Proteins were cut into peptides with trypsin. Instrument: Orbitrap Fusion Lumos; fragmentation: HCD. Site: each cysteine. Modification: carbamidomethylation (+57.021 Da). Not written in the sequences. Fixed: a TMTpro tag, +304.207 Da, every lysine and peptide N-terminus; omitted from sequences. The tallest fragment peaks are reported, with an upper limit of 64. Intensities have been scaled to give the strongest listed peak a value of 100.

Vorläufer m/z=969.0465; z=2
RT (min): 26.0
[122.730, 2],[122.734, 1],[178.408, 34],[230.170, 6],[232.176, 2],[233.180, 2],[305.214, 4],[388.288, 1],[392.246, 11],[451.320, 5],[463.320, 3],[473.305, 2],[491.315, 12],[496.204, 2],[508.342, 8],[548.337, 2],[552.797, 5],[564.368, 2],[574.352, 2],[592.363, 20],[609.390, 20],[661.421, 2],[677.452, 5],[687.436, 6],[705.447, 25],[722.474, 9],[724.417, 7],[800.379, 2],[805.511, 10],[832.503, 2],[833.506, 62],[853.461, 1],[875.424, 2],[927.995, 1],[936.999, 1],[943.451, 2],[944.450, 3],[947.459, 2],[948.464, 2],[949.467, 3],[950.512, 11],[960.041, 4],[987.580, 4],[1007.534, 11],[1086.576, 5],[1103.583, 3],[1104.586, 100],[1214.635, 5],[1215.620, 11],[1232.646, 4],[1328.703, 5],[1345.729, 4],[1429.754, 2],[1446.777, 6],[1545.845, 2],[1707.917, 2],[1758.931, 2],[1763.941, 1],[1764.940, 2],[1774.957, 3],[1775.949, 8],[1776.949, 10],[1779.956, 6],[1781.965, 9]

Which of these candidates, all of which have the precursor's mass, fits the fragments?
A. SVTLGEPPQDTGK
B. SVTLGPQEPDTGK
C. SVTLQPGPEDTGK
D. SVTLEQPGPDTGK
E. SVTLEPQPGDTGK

Option C. Matching b and y ions: 14 for A, 16 for B, 21 for C, 15 for D and 15 for E.

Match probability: 0.99
Peak annotations:
305.214  tag ion
392.246  b1
451.320  y1
463.320  a2
473.305  b2-H2O
491.315  b2
496.204  internal-PGPED
508.342  y2
552.797  y8^2
564.368  a3
574.352  b3-H2O
592.363  b3
609.390  y3
677.452  a4
687.436  b4-H2O
705.447  b4
724.417  y4
805.511  a5
833.506  b5
853.461  y5
950.512  y6
960.041  parent-H2O^2
987.580  b7
1007.534  y7
1086.576  y8-H2O
1104.586  y8
1214.635  y9-H2O
1215.620  y9-NH3
1232.646  y9
1328.703  b10
1345.729  y10
1429.754  b11
1446.777  y11
1545.845  y12